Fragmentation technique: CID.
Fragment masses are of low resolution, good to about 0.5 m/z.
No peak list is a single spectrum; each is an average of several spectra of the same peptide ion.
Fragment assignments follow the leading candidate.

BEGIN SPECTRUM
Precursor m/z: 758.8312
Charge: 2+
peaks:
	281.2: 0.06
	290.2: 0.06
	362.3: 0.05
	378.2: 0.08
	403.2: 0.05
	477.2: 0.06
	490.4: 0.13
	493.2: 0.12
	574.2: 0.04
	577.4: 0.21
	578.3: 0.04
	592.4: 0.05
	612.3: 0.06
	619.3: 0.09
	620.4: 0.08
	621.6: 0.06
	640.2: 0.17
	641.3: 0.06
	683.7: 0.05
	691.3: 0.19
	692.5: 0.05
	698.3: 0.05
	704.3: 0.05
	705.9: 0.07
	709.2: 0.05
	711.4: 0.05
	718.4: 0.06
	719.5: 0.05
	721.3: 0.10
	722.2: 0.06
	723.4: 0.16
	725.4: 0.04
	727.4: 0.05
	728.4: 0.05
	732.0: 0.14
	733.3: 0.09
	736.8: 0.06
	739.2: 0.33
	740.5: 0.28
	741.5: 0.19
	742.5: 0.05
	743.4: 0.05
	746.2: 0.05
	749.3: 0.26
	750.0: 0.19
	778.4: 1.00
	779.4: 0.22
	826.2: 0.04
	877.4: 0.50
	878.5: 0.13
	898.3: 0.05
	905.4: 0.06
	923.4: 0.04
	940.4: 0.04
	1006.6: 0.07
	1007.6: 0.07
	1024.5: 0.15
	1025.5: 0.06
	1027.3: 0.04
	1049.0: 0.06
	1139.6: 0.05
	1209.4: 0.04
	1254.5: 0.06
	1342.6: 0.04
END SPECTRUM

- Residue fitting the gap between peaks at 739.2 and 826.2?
  Difference 87.0, in line with serine (S) (residue mass 87.0).

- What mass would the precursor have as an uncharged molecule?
  It comes to 1515.648 Da, via (m/z − 1.00728) × 2.

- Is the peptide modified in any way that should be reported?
  No, nothing to report.

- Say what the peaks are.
  290.2 y2 | 378.2 b3 | 403.2 y3 | 490.4 y4 | 493.2 b4 | 577.4 y5 | 578.3 y5 13C | 612.3 a5 | 640.2 b5 | 641.3 b5 13C | 691.3 y6 | 711.4 a6 | 721.3 b6-H2O | 722.2 b6-H2O 13C | 739.2 b6 | 750.0 prec-H2O++ | 778.4 y7 | 779.4 y7 13C | 826.2 b7 | 877.4 y8 | 878.5 y8 13C | 923.4 b8-NH3 | 940.4 b8 | 1006.6 y9-H2O | 1024.5 y9 | 1025.5 y9 13C | 1027.3 b9 | 1139.6 y10 | 1254.5 y11 | 1342.6 b12

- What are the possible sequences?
  FDDDFVSNSSIDR, 99%